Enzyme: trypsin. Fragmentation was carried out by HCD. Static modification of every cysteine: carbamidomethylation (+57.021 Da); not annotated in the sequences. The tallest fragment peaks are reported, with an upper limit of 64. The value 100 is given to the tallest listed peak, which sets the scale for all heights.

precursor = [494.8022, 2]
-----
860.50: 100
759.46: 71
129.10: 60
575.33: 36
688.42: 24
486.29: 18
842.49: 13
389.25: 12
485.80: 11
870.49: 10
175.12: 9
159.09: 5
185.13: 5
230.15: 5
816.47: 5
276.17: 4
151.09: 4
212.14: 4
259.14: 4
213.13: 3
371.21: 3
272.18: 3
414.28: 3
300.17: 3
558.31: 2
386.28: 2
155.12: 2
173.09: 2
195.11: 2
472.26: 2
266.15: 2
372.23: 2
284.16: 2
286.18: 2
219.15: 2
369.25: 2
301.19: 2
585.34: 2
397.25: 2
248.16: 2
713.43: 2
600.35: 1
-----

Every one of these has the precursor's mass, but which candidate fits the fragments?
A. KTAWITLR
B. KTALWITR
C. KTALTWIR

(B)
Matching the b and y ions to the spectrum gives 8 for A, 10 for B and 8 for C.

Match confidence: very strong
Interpreted peaks: 159.09 [W immonium], 173.09 [internal TA], 175.12 [y1], 185.13 [internal AL], 212.14 [b2-H2O], 213.13 [b2-NH3], 230.15 [b2], 259.14 [y2-NH3], 272.18 [internal LW-CO], 276.17 [y2], 284.16 [b3-NH3], 286.18 [internal TAL], 300.17 [internal LW], 301.19 [b3], 371.21 [internal ALW], 372.23 [y3-NH3], 386.28 [a4], 389.25 [y3], 397.25 [b4-NH3], 414.28 [b4], 472.26 [internal TALW], 485.80 [precursor-H2O++], 486.29 [precursor-NH3++], 558.31 [y4-NH3], 575.33 [y4], 688.42 [y5], 759.46 [y6], 842.49 [y7-H2O], 860.50 [y7]